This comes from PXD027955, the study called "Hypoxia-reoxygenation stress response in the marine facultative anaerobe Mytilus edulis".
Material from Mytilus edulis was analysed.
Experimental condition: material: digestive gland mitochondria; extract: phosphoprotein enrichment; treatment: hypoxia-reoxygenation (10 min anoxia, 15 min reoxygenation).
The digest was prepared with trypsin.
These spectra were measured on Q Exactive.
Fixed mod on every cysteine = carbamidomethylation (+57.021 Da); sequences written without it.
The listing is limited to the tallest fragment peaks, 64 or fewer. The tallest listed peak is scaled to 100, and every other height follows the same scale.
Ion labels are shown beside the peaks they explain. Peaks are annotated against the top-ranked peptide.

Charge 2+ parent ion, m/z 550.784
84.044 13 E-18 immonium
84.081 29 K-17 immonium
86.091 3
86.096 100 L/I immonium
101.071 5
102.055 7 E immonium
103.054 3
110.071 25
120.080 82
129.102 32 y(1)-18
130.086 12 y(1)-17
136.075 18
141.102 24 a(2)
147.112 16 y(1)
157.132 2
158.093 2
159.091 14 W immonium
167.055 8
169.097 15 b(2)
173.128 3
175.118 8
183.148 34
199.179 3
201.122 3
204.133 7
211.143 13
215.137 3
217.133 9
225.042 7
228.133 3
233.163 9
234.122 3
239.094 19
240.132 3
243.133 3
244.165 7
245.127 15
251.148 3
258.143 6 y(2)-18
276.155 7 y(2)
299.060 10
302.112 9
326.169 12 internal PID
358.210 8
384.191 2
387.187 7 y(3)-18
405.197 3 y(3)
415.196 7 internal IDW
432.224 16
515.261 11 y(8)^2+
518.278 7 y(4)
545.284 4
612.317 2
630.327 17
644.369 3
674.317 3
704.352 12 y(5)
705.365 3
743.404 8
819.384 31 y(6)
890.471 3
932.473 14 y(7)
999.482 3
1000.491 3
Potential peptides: {"APIDWLEEK": "almost certain"}
Modified residues: none | Molecular formula: C51H77N11O16 | Monoisotopic mass: 1099.5550 Da | Matched intensity: 49% | Cleavages seen: 8 of 8 | Neutral mass: 1099.553 Da | Residues whose order the peaks leave open: none